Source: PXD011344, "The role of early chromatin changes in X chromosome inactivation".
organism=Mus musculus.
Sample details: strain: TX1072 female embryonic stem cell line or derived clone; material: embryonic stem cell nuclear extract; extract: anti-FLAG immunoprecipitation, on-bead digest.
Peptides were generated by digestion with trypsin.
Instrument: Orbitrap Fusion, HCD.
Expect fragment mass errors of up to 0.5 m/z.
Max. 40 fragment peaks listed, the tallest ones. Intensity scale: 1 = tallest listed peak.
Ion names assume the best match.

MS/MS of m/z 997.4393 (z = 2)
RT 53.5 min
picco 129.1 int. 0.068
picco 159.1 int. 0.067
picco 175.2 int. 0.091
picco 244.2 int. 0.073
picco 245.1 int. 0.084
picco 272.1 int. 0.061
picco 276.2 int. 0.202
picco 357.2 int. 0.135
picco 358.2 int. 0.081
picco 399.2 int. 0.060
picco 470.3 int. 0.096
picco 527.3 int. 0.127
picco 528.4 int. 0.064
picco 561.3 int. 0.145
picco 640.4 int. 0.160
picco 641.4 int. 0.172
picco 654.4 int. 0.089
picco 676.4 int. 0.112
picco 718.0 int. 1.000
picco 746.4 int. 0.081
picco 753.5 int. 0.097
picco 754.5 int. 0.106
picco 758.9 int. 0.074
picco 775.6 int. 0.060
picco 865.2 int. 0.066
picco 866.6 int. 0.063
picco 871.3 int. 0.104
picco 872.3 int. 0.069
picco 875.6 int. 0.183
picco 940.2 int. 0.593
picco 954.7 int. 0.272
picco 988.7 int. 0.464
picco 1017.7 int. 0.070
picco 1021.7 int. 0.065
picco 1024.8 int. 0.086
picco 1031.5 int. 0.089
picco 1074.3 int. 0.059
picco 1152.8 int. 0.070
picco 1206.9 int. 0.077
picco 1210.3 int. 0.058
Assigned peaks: y(1) = 175.2, y(2) = 276.2, y(4) = 561.3, y(5) = 676.4, y(12)++ = 718.0, y(13)++ = 775.6, y(15)++ = 875.6, y(16)++ = 940.2, b(2) = 245.1, b(3) = 358.2, b(6) = 746.4, y(9)-NH3 = 1031.5, y(15)-H2O++ = 866.6, prec-H2O++ = 988.7, W immonium = 159.1
Proposed peptide: DELSDWSLAGEDDRETR, 99%
Calculated monoisotopic mass: 1992.8661 Da; Precursor mass error: -1.0 ppm; Bonds covered: 10 of 16; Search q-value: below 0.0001; Source protein: RNA-binding protein FXR1 (Fxr1, Q61584); Organism: Mus musculus; Measured neutral mass: 1992.864 Da